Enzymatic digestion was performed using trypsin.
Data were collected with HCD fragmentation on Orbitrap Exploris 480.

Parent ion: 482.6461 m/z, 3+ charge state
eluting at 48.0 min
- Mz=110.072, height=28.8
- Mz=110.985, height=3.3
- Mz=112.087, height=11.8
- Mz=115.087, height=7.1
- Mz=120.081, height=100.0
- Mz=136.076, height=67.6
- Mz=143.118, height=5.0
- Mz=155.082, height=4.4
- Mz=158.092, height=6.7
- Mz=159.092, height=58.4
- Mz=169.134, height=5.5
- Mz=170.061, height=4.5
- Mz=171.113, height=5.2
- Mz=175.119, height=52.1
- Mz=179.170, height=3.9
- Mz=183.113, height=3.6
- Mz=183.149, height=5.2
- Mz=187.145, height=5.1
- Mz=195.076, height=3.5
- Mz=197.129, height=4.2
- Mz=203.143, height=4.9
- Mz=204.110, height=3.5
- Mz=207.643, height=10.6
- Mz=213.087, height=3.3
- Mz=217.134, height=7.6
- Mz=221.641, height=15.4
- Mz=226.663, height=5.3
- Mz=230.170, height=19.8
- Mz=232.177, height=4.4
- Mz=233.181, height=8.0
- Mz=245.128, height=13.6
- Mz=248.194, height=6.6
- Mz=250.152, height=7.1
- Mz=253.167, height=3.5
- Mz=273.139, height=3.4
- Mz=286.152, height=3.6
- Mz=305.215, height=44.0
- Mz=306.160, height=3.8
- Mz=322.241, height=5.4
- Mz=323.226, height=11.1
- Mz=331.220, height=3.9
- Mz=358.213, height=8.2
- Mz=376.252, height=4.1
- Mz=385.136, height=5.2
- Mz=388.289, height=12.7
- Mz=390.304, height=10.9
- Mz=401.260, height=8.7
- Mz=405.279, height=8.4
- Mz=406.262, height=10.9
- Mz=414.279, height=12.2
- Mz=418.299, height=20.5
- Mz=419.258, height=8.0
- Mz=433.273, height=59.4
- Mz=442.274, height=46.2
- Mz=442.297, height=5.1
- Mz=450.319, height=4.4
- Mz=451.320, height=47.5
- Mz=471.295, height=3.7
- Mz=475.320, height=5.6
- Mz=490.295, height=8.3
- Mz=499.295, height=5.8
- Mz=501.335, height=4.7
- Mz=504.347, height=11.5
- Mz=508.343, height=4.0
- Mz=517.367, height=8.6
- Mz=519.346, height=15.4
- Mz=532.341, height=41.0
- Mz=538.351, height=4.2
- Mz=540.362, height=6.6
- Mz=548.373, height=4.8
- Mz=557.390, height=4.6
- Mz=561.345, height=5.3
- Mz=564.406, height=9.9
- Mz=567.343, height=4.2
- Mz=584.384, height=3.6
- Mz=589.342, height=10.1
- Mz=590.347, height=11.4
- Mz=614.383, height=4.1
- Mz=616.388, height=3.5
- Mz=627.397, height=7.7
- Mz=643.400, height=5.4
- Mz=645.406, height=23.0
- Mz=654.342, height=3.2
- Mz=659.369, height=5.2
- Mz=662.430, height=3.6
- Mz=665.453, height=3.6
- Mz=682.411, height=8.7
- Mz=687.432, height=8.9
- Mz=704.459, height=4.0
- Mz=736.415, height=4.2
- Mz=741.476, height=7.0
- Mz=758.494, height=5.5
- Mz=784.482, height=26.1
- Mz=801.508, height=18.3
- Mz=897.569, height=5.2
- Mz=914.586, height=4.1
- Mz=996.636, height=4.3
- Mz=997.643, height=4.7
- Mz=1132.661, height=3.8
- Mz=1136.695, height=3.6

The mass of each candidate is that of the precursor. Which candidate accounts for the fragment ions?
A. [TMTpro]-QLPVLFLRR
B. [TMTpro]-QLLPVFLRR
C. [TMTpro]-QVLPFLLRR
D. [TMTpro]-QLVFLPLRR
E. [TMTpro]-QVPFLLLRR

Candidate C. Ion matches (b and y): 5 for A, 3 for B, 9 for C, 5 for D and 6 for E.

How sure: 99%
Ions assigned: 112.087 (imm. R-NH3) | 120.081 (imm. F) | 158.092 (y_1-NH3) | 175.119 (y_1) | 305.215 (tag ion) | 331.220 (y_2) | 358.213 (int. LPF) | 401.260 (y_6²⁺) | 405.279 (a_1) | 433.273 (b_1) | 471.295 (int. LPFL) | 504.347 (a_2) | 532.341 (b_2) | 540.362 (y_4-NH3) | 557.390 (y_4) | 627.397 (int. PFLLR) | 687.432 (y_5-NH3) | 704.459 (y_5) | 784.482 (y_6-NH3) | 801.508 (y_6) | 897.569 (y_7-NH3) | 914.586 (y_7) | 996.636 (y_8-NH3) | 997.643 (y_8-NH3+i)